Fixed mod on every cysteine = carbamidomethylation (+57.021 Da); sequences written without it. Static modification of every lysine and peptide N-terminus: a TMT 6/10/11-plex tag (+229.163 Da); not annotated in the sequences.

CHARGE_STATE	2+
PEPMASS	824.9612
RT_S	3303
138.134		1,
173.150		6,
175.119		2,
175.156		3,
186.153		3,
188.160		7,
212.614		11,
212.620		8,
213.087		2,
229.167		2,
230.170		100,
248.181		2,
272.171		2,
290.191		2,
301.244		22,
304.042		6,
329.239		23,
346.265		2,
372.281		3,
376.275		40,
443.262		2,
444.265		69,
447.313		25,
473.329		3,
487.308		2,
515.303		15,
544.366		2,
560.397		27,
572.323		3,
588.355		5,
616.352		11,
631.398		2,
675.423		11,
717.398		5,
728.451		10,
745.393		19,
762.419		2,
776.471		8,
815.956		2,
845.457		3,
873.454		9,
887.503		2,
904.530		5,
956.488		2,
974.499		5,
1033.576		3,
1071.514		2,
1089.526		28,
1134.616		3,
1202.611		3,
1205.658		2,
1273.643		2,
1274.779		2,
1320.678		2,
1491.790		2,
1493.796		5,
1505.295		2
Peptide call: VDATEQTDLAK (prob. 0.99)
Modifications: only the fixed ones
Monoisotopic mass: 1647.9085 Da
Error: -0.4 ppm
Explained intensity: 83%
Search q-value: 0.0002
Organism: Mus musculus
Neutral mass: 1647.908 Da
Residues the ladder does not order: none
Annotation: tag ion (230.170), a1 (301.244), b1 (329.239), y1 (376.275), b2 (444.265), y2 (447.313), a3 (487.308), b3 (515.303), y3 (560.397), a4 (588.355), b4 (616.352), y4 (675.423), a5 (717.398), b5 (745.393), y5 (776.471), parent-H2O 2+ (815.956), a6 (845.457), b6 (873.454), y6-NH3 (887.503), y6 (904.530), b7-H2O (956.488), b7 (974.499), y7 (1033.576), b8-H2O (1071.514), b8 (1089.526), y8 (1134.616), b9 (1202.611), y9 (1205.658), b10 (1273.643), y10 (1320.678)

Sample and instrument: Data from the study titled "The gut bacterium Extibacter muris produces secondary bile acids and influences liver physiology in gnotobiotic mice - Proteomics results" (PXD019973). Taxonomy: Mus musculus. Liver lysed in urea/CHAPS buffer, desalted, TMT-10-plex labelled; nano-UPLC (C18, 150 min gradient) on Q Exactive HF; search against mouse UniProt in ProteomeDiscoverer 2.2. Experimental condition: material: liver. Digestion was done with trypsin. Spectra from Q Exactive HF.